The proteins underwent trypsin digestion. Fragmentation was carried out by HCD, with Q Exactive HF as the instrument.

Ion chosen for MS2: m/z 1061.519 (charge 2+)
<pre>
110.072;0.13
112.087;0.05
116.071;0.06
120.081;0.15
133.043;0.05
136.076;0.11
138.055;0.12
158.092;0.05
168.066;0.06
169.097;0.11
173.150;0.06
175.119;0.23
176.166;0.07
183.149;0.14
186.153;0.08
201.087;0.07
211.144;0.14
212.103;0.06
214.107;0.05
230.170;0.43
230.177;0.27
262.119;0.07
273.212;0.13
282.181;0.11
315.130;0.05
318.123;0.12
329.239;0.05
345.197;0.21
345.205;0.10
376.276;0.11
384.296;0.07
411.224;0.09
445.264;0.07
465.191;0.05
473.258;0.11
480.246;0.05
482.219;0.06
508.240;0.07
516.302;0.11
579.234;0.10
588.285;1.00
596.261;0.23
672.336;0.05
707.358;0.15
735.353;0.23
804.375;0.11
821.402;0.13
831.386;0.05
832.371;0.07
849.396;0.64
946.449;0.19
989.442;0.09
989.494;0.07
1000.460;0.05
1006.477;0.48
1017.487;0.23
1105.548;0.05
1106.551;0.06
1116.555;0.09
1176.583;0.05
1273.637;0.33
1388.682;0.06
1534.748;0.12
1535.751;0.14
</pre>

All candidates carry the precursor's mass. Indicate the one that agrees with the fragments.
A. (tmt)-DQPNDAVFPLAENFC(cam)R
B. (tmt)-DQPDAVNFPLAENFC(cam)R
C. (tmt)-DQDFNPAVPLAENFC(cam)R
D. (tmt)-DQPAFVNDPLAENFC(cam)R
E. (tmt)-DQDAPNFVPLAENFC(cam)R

Candidate C. Matched b and y ion counts: 7 for A, 7 for B, 16 for C, 7 for D and 11 for E.

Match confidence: 0.99
What each peak is:
112.087 → immonium R-NH3
120.081 → immonium F
133.043 → immonium C(cam)
158.092 → y1-NH3
169.097 → internal PA
175.119 → y1
183.149 → internal PL-CO
201.087 → internal AE
211.144 → internal PL
212.103 → internal NP
230.170 → cleaved tag
262.119 → internal FN
282.181 → internal PLA
315.130 → internal AEN
318.123 → y2-NH3
345.197 → b1
411.224 → internal PLAE
445.264 → a2
465.191 → y3-NH3
473.258 → b2
482.219 → y3
579.234 → y4-NH3
588.285 → b3
596.261 → y4
672.336 → internal PLAENF
707.358 → a4
735.353 → b4
821.402 → a5
831.386 → b5-H2O
832.371 → b5-NH3
849.396 → b5
946.449 → b6
989.494 → a7
1000.460 → b7-NH3
1006.477 → y8
1017.487 → b7
1105.548 → y9
1106.551 → y9 M+1
1116.555 → b8
1176.583 → y10
1273.637 → y11
1534.748 → y13
1535.751 → y13 M+1